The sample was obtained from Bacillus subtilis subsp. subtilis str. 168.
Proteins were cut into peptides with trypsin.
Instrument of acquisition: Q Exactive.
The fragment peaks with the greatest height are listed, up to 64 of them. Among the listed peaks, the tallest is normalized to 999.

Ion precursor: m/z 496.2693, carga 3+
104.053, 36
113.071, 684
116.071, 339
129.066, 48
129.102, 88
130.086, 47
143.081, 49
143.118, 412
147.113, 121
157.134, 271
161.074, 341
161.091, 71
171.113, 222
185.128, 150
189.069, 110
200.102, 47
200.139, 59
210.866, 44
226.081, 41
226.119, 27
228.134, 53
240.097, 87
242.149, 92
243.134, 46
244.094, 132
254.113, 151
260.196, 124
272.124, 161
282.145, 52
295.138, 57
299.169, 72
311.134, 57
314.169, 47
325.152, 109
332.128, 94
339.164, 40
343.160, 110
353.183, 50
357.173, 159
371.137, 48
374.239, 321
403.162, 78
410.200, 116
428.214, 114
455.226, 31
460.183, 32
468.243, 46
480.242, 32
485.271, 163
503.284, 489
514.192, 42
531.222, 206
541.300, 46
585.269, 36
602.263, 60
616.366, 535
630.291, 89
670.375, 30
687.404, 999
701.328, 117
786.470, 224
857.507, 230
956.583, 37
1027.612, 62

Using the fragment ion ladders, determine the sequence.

With m/z 496.2693 and charge 3+, the precursor has a neutral mass of 1485.786 Da.

The y-ion series, read from the C-terminus, with a start of 19.018 (water plus a proton):
y1 147.113: +128.095 = K
y2 260.196: +113.083 = L/I
y3 374.239: +114.043 = N
y4 503.284: +129.045 = E
y5 616.366: +113.082 = L/I
y6 687.404: +71.038 = A
y7 786.470: +99.066 = V
y8 857.507: +71.037 = A
y9 956.583: +99.076 = V
y10 1027.612: +71.029 = A
Last y ion to whole peptide (MH+): 459.18 = a stretch that the mass alone does not identify

For the b series, read from the N-terminus and start from a proton (1.007):
b2 189.069: +188.062 = possibly G + M, or S + T
b3 332.128: +143.059 = E(+14.02)
b4 460.183: +128.055 = Q
b5 531.222: +71.039 = A
b6 630.291: +99.069 = V
b7 701.328: +71.037 = A

The steps fix <188.062>E(me)QAVAVALENLK, where a mass stands for residues that they leave open. L stands for leucine or isoleucine, which have the same mass.

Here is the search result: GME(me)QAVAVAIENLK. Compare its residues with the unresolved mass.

The gap of 188.062 is GM, calculated 188.062.
Peptide mass: 1485.786 Da (calculated).

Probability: 0.90
Peaks accounted for:
147.113: y1
260.196: y2
374.239: y3
503.284: y4
616.366: y5
687.404: y6
786.470: y7
857.507: y8
956.583: y9
1027.612: y10
189.069: b2
332.128: b3
460.183: b4
531.222: b5
630.291: b6
701.328: b7
129.102: y1-H2O
130.086: y1-NH3
485.271: y4-H2O
670.375: y6-NH3
514.192: b5-NH3
161.074: a2
143.118: AV-CO internal
157.134: AI-CO internal
171.113: AV internal
185.128: AI internal
200.102: QA internal
200.139: NL-CO internal
226.081: EN-H2O internal
228.134: NL internal
242.149: AVA internal
243.134: IE internal
244.094: EN internal
254.113: E(me)Q-H2O internal
272.124: E(me)Q internal
299.169: QAV internal
314.169: AIE internal
325.152: E(me)QA-H2O internal
343.160: E(me)QA internal
403.162: ME(me)Q internal
428.214: AIEN internal
104.053: imm M